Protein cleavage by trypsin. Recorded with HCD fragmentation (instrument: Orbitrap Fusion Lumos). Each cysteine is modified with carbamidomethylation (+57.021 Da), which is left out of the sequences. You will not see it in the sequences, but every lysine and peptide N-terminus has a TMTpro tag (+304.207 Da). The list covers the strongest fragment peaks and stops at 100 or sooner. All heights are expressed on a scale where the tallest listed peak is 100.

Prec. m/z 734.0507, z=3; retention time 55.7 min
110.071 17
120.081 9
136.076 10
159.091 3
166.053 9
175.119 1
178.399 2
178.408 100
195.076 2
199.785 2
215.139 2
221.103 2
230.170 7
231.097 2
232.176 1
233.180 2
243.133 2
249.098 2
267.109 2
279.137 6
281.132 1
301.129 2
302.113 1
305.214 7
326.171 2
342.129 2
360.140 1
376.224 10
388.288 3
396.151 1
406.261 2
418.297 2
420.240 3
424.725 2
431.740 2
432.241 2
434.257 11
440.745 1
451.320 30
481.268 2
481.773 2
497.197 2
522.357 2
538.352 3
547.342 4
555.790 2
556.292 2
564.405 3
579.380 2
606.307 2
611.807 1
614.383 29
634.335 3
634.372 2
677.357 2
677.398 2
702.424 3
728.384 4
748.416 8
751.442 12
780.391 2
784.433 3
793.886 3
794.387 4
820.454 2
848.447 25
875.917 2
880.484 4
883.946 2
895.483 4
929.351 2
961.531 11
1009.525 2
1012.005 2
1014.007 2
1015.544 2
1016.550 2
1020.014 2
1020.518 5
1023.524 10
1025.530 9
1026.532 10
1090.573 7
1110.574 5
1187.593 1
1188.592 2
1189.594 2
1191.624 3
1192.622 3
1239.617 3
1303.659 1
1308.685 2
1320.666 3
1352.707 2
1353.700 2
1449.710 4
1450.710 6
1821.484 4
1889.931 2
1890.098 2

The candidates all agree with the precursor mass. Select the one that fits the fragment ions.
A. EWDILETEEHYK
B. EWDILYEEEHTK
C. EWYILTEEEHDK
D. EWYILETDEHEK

A.

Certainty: 99%
Fragment matches: 110.071: imm H, 136.076: imm Y, 159.091: imm W, 305.214: whole tag, 342.129: internal ETE-H2O, 360.140: internal ETE, 376.224: y3++, 396.151: internal EEH, 406.261: a1+, 431.740: y4-H2O++, 432.241: y4-H2O++ isotope, 434.257: b1+, 440.745: y4++, 451.320: y1+, 497.197: internal TEEH, 555.790: y6++, 556.292: y6++ isotope, 614.383: y2+, 751.442: y3+, 793.886: b10++, 794.387: b10++ isotope, 820.454: a4+, 848.447: b4+, 880.484: y4+, 883.946: y11++, 961.531: b5+, 1009.525: y5+, 1090.573: b6+, 1110.574: y6+, 1191.624: b7+, 1192.622: b7+ isotope, 1239.617: y7+, 1320.666: b8+, 1352.707: y8+, 1353.700: y8+ isotope, 1449.710: b9+, 1450.710: b9+ isotope